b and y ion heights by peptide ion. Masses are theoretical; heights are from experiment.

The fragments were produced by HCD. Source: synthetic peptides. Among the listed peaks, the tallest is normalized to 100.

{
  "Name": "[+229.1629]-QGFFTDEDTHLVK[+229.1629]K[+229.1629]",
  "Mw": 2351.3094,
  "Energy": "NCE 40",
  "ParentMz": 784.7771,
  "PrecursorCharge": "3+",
  "ms2": {"120.081": [25, "immonium F"],"358.229": [56, "b1"],"367.270": [3, "y2^2"],"376.276": [100, "y1"],"415.250": [34, "b2"],"416.805": [11, "y3^2"],"541.876": [20, "y5^2"],"562.319": [46, "b3"],"592.400": [35, "y6^2"],"649.913": [4, "y7^2"],"704.323": [7, "b10^2"],"709.387": [35, "b4"],"714.435": [11, "y8^2"],"733.534": [47, "y2"],"760.865": [4, "b11^2"],"810.435": [15, "b5"],"822.472": [6, "y10^2"],"832.602": [47, "y3"],"896.006": [4, "y11^2"],"925.462": [53, "b6"],"945.686": [35, "y4"],"989.028": [4, "b13^2"],"998.051": [8, "y13^2"],"1054.504": [14, "b7"],"1169.531": [59, "b8"],"1183.793": [6, "y6"],"1270.579": [20, "b9"],"1407.638": [8, "b10"],"1643.937": [5, "y10"]}
}

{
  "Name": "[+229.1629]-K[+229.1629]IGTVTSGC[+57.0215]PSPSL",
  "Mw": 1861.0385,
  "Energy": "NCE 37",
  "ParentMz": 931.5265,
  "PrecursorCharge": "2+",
  "ms2": {"132.102": [1, "y1"],"219.134": [22, "y2"],"316.187": [100, "y3"],"403.219": [13, "y4"],"500.271": [13, "y5"],"573.368": [15, "b7^2"],"587.428": [36, "b1"],"601.879": [20, "b8^2"],"660.302": [2, "y6"],"681.894": [51, "b9^2"],"700.512": [15, "b2"],"730.421": [3, "b10^2"],"757.534": [7, "b3"],"773.937": [11, "b11^2"],"858.581": [16, "b4"],"957.650": [17, "b5"],"1058.697": [11, "b6"],"1145.729": [7, "b7"],"1202.751": [11, "b8"],"1362.781": [10, "b9"],"1546.866": [2, "b11"]}
}

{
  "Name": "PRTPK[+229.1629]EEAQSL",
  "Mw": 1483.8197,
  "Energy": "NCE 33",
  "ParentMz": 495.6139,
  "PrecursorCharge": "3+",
  "ms2": {"132.102": [27, "y1"],"219.134": [40, "y2"],"254.161": [5, "b2"],"355.209": [3, "b3"],"405.263": [11, "b5^2"],"469.785": [22, "b6^2"],"534.306": [69, "b7^2"],"569.825": [76, "b8^2"],"633.854": [100, "b9^2"],"677.370": [23, "b10^2"],"694.391": [1, "y10^2"]}
}

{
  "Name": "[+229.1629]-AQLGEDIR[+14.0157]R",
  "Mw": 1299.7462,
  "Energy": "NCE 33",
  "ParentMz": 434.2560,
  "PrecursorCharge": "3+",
  "ms2": {"173.121": [1, "y2^2"],"175.119": [16, "y1"],"229.664": [100, "y3^2"],"287.177": [10, "y4^2"],"301.207": [6, "b1"],"380.209": [2, "y6^2"],"429.266": [27, "b2"],"436.751": [2, "y7^2"],"458.320": [2, "y3"],"500.780": [2, "y8^2"],"542.350": [4, "b3"],"563.825": [5, "b8^2"],"599.371": [5, "b4"],"728.414": [4, "b5"],"843.441": [20, "b6"]}
}

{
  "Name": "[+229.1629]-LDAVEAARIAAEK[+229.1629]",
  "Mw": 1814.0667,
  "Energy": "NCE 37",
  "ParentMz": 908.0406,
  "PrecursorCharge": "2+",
  "ms2": {"343.254": [27, "b1"],"376.276": [80, "y1"],"458.281": [70, "b2"],"505.318": [15, "y2"],"528.306": [5, "b8^2"],"529.318": [28, "b3"],"529.830": [21, "y8^2"],"576.355": [16, "y3"],"628.387": [19, "b4"],"647.393": [15, "y4"],"655.885": [5, "b11^2"],"679.404": [100, "y11^2"],"720.406": [11, "b12^2"],"757.429": [22, "b5"],"760.477": [13, "y5"],"828.466": [13, "b6"],"916.578": [5, "y6"],"1055.605": [6, "b8"],"1058.652": [10, "y8"],"1187.695": [6, "y9"],"1286.763": [5, "y10"],"1357.800": [15, "y11"],"1472.827": [6, "y12"]}
}

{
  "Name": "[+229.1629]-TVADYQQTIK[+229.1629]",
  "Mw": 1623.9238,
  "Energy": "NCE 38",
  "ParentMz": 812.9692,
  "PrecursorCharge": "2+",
  "ms2": {"331.218": [65, "b1"],"376.276": [91, "y1"],"430.286": [45, "b2"],"489.360": [28, "y2"],"501.323": [26, "b3"],"590.407": [31, "y3"],"616.350": [100, "b4"],"718.466": [19, "y4"],"779.414": [19, "b5"],"846.525": [10, "y5"],"907.472": [18, "b6"],"1009.588": [20, "y6"],"1035.531": [13, "b7"],"1124.615": [7, "y7"],"1136.578": [9, "b8"],"1195.652": [10, "y8"],"1249.663": [4, "b9"],"1294.720": [5, "y9"]}
}

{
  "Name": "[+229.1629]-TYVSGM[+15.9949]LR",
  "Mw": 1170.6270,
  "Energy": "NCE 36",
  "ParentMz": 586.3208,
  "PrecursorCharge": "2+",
  "ms2": {"175.119": [64, "y1"],"288.203": [20, "y2"],"331.218": [40, "b1"],"494.281": [38, "b2"],"593.350": [46, "b3"],"678.360": [6, "y6"],"680.382": [30, "b4"],"737.403": [100, "b5"],"841.424": [14, "y7"],"884.439": [33, "b6"],"997.523": [9, "b7"]}
}

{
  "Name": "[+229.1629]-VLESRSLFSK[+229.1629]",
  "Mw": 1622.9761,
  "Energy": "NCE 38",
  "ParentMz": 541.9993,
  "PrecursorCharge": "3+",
  "ms2": {"329.239": [21, "b1"],"376.276": [16, "y1"],"407.753": [21, "b5^2"],"442.323": [16, "b2"],"463.308": [47, "y2"],"527.316": [100, "y7^2"],"571.365": [47, "b3"],"610.376": [37, "y3"],"648.380": [21, "y9^2"],"658.397": [5, "b4"],"723.460": [11, "y4"],"810.492": [16, "y5"]}
}

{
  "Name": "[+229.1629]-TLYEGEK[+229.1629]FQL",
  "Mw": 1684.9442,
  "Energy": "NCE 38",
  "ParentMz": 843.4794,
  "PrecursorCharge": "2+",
  "ms2": {"331.218": [100, "b1"],"444.302": [82, "b2"],"607.365": [51, "b3"],"640.369": [69, "b7^2"],"713.903": [44, "b8^2"],"736.408": [57, "b4"],"764.487": [50, "y4"],"777.932": [61, "b9^2"],"793.429": [17, "b5"],"893.529": [13, "y5"],"922.472": [43, "b6"],"950.551": [57, "y6"],"1079.593": [33, "y7"],"1242.657": [43, "y8"],"1355.741": [23, "y9"]}
}

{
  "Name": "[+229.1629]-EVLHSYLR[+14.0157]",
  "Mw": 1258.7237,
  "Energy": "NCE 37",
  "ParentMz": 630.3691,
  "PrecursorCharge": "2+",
  "ms2": {"189.135": [100, "y1"],"302.219": [6, "y2"],"354.716": [42, "b4^2"],"359.213": [55, "b1"],"398.232": [63, "b5^2"],"458.281": [41, "b2"],"479.763": [17, "b6^2"],"536.305": [13, "b7^2"],"552.314": [18, "y4"],"571.365": [60, "b3"],"689.373": [25, "y5"],"708.424": [25, "b4"],"795.456": [27, "b5"],"802.457": [23, "y6"],"901.525": [20, "y7"],"958.520": [17, "b6"],"1071.604": [13, "b7"]}
}